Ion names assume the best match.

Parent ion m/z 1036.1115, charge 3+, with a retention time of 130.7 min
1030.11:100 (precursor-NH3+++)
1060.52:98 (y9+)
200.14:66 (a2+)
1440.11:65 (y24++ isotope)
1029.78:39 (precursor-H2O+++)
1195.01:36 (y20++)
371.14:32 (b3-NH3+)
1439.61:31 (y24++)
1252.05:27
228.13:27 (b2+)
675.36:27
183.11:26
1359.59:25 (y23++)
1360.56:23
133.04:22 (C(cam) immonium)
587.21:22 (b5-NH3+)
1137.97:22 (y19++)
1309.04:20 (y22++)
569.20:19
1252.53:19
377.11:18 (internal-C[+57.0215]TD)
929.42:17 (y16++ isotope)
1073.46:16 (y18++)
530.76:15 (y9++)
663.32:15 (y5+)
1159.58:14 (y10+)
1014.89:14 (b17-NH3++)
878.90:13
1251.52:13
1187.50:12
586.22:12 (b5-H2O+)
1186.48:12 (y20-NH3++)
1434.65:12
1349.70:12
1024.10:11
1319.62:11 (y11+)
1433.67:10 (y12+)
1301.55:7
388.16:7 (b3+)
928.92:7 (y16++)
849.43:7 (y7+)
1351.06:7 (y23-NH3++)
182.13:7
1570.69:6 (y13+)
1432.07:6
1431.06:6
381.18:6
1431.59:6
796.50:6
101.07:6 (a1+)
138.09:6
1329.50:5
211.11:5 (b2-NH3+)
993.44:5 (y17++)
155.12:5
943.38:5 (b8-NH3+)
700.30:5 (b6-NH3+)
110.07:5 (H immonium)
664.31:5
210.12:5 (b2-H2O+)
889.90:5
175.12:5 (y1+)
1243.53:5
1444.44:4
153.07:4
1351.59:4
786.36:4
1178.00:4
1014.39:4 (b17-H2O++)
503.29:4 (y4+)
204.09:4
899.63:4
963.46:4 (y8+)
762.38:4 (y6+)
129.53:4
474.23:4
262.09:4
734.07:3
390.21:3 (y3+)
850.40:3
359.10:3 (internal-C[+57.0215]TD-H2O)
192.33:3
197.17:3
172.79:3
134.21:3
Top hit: QVC[+57.0215]TDINEC[+57.0215]ETGQHNC[+57.0215]VPNSVC[+57.0215]INTR via the M+1 peak
Estimated confidence: fairly confident, 90%
Modified residues: carbamidomethylation on C3, carbamidomethylation on C9, carbamidomethylation on C16 and carbamidomethylation on C22; Elemental formula: C121H197N41O47S4; Monoisotopic mass: 3104.3168 Da; Explained intensity: 71%; Cleavages seen: 20 of 25; Protein match: Cartilage oligomeric matrix protein (COMP, P49747); Protein positions: 176-201; Species: Homo sapiens; Order not shown by the fragments: Q1-V2, D5-I6, T11-Q13, N24-T25

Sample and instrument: Sample organism: Homo sapiens. Conditions of this sample: fraction: 09. Digestion enzyme: trypsin. Frag. method: HCD.